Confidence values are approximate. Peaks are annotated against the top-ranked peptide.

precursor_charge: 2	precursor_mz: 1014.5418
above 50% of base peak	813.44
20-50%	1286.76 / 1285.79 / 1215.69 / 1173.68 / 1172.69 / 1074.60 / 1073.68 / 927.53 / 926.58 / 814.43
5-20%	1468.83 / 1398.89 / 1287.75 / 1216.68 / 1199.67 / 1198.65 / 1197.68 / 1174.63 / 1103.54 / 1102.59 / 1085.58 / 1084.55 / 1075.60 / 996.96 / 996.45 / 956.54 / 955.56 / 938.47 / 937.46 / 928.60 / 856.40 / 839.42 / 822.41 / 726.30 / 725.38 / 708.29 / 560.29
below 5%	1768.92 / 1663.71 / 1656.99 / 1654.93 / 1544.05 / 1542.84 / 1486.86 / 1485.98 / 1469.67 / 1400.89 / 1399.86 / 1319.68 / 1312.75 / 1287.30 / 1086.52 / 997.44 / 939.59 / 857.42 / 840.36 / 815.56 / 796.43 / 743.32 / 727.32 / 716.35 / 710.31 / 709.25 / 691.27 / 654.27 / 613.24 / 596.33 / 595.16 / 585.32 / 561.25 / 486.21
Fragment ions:
560.29,y5
716.35,y7
813.44,y8
926.58,y9
1073.68,y10
1172.69,y11
1285.79,y12
1398.89,y13
743.32,b8
856.40,b9
955.56,b10
1102.59,b11
1215.69,b12
1312.75,b13
1654.93,b17
796.43,y8-NH3
613.24,b7-NH3
725.38,b8-H2O
839.42,b9-NH3
937.46,b10-H2O
938.47,b10-NH3
1084.55,b11-H2O
1085.58,b11-NH3
1197.68,b12-H2O
1198.65,b12-NH3
561.25,y5 13C
814.43,y8 13C
840.36,b9-NH3 13C
857.42,b9 13C
927.53,y9 13C
939.59,b10-NH3 13C
956.54,b10 13C
1074.60,y10 13C
1086.52,b11-NH3 13C
1103.54,b11 13C
1173.68,y11 13C
1199.67,b12-NH3 13C
1216.68,b12 13C
1286.76,y12 13C
1399.86,y13 13C
Candidates, best first:
  AANDNGSIIVFLPGVGEINK - 0.99
Modifications: none | Elemental formula: C90H146N24O29 | Calculated mass: 2027.0688 Da | Bonds covered: 9 of 19 | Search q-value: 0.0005 | From protein: Putative ATP-dependent RNA helicase YLR419W (YLR419W, Q06698) | Protein positions: 859-878 | Organism: Saccharomyces cerevisiae

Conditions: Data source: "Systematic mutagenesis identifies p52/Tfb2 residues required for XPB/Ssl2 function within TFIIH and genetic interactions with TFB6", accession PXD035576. The sample was prepared from Saccharomyces cerevisiae. The sample: material: Rad3-protein A immunoprecipitate (TFIIH) from whole-cell extract; medium: CSM minus leucine; extract: IgG pull-down, TEV elution, trypsin digest. Proteolysis: trypsin. Data acquired on Orbitrap Eclipse. Fragment m/z values are accurate only to about 0.5.